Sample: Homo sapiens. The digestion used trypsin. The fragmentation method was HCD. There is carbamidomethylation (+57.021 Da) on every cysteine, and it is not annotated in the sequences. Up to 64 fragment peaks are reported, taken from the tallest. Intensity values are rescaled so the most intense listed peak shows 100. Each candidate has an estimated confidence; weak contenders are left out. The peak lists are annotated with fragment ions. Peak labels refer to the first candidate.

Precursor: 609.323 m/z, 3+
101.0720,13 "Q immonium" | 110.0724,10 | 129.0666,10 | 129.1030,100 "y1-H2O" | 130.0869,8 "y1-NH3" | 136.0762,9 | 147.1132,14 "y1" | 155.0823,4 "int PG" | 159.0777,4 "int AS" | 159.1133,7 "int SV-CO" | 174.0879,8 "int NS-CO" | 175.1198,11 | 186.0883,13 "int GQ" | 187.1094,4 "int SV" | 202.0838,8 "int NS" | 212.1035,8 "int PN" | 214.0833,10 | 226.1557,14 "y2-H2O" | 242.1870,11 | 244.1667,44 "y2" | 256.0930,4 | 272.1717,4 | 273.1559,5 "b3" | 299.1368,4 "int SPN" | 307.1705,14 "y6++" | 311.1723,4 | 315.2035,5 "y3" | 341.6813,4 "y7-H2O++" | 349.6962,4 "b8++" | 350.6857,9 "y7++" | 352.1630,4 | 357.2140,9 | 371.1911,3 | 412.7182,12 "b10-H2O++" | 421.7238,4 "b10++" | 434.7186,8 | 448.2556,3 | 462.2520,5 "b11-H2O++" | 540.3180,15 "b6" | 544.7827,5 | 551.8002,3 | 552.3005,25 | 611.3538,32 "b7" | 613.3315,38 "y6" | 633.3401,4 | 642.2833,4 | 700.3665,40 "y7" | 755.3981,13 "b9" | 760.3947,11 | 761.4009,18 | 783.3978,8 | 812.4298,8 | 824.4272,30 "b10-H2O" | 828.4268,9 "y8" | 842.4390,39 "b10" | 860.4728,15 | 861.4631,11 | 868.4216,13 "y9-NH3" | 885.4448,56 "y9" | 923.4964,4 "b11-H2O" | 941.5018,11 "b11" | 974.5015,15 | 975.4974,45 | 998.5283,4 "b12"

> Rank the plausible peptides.
KGSPGLASGSVGQSPNSAPK, 99%

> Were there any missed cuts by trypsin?
1; cleavage was missed after K1.

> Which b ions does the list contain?
b3, b6, b7, b8, b9, b10, b11 and b12.

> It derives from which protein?
Scavenger receptor class F member 1 (SCARF1, Q14162), residues 740 to 759.